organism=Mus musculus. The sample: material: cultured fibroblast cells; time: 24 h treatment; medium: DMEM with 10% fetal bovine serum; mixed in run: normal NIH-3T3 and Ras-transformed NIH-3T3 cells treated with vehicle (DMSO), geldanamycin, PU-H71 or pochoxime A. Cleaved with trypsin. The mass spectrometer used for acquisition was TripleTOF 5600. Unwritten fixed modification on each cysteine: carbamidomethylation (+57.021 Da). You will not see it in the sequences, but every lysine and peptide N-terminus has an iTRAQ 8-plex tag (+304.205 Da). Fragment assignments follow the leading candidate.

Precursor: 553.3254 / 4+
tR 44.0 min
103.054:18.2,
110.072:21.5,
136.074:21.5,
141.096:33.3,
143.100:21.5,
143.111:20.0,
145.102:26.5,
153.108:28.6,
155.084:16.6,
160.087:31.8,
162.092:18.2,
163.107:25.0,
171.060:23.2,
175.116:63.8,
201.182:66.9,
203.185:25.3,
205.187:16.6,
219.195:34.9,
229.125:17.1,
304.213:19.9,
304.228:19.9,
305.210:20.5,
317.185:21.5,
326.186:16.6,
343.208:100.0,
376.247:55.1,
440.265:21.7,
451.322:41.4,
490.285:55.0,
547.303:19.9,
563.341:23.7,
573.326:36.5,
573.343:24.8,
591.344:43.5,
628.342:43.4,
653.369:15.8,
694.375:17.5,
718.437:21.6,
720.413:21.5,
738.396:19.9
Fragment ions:
| m/z | ion |
|---|---|
| 175.116 | y1+ |
| 343.208 | y3+ |
| 628.342 | y6+ |
| 376.247 | b1+ |
| 490.285 | b2+ |
| 591.344 | b3+ |
| 738.396 | b4+ |
| 229.125 | y2-NH3+ |
| 326.186 | y3-NH3+ |
| 573.326 | b3-H2O+ |
| 563.341 | a3+ |
| 718.437 | internal-KGLD |
| 305.210 | cleaved tag |
Putative peptide: ANTFVAELKGLDPAR 99%
Molecular formula: C85[13C]14H164N26[15N]2O28
Precursor mass error: +2.0 ppm
Share of listed intensity explained: 43%
Cleavages seen: 7 of 14
Protein's organism: Mus musculus
Precursor neutral mass: 2209.272 Da